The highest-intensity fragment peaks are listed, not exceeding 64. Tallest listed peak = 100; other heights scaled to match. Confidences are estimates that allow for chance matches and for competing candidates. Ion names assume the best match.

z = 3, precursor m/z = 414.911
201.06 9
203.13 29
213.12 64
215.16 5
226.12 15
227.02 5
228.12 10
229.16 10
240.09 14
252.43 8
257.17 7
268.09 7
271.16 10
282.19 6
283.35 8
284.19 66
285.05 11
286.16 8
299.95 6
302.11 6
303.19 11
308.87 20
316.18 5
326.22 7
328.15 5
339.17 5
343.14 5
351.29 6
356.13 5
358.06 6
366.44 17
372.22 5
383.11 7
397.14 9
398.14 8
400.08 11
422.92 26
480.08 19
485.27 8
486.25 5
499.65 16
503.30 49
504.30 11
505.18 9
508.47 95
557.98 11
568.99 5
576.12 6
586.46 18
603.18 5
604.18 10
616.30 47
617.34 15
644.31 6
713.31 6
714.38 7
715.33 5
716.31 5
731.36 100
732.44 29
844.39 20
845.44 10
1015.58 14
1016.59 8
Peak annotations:
303.19  y2 +KR
503.30  y4 +SI
616.30  y5 +L
308.87  y5^2
731.36  y6 +D
844.39  y7 +I
422.92  y7^2
480.08  y8^2 +N
1015.58  y9 +G
508.47  y9^2
557.98  y10^2 +V
586.46  y11^2 +G
228.12  b3 +AGV
485.27  y4-18
714.38  y6-17
504.30  y4 M+1
617.34  y5 M+1
732.44  y6 M+1
845.44  y7 M+1
1016.59  y9 M+1
Peptide: AGVGNIDLSIKR
Reliability: high
Formula: C53H95N17O17
Theoretical neutral mass: 1241.7092 Da
Matched intensity: 53%
Bonds covered: 9 of 11
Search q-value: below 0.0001
From protein: Carboxy-terminal processing protease CtpA (ctpA, O34666)
Location: 174-185
Neutral mass: 1241.711 Da
Stretches of unproven order: S9-I10, K11-R12

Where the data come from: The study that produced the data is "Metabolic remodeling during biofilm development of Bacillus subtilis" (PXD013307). The sample analysed here came from Bacillus subtilis subsp. subtilis NCIB 3610 = ATCC 6051 = DSM 10. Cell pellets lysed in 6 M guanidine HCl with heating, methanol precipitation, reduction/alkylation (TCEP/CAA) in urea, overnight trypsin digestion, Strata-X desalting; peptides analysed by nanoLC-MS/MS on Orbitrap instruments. The sample: strain: NCIB 3610; material: pellicle biofilm cells; time: 32 h. Peptides were generated by digestion with trypsin. The peptide ions were fragmented by HCD. Low-resolution MS/MS; allow 0.5 m/z on fragment masses.